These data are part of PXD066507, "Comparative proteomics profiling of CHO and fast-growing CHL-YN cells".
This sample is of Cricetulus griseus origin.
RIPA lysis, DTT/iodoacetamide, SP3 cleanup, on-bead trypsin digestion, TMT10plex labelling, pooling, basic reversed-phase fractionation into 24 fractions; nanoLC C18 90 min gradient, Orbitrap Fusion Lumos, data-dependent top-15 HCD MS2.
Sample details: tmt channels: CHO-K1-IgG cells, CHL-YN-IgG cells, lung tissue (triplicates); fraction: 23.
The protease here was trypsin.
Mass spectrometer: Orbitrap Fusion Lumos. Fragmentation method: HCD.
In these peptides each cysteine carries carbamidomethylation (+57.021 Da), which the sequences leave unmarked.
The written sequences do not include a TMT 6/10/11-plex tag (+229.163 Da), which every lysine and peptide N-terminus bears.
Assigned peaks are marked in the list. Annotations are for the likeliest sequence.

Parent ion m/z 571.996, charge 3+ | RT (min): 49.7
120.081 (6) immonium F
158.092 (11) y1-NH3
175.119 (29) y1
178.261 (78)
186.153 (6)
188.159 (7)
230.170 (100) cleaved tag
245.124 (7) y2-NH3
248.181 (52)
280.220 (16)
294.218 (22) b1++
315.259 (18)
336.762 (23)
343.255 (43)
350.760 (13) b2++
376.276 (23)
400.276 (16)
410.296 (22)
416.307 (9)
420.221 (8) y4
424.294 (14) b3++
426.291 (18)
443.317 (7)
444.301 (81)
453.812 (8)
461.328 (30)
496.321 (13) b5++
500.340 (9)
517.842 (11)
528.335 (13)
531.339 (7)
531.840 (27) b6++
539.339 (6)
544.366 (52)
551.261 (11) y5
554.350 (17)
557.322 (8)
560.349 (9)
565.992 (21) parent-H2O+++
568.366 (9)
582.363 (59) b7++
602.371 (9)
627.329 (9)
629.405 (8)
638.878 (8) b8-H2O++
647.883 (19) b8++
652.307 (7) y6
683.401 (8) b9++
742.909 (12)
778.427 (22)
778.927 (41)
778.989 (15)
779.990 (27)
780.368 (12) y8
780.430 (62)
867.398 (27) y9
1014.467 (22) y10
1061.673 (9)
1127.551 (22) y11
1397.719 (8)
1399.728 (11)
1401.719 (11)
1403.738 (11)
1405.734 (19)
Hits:
1. KLFSGATMASSR 0.99
Modified residues: only the fixed ones | Molecular formula: C69[13C]8H130N18[15N]2O21S | Theoretical neutral mass: 1712.9649 Da | Bond coverage: 10 of 11 | Measured neutral mass: 1712.966 Da | Residues the ladder does not order: none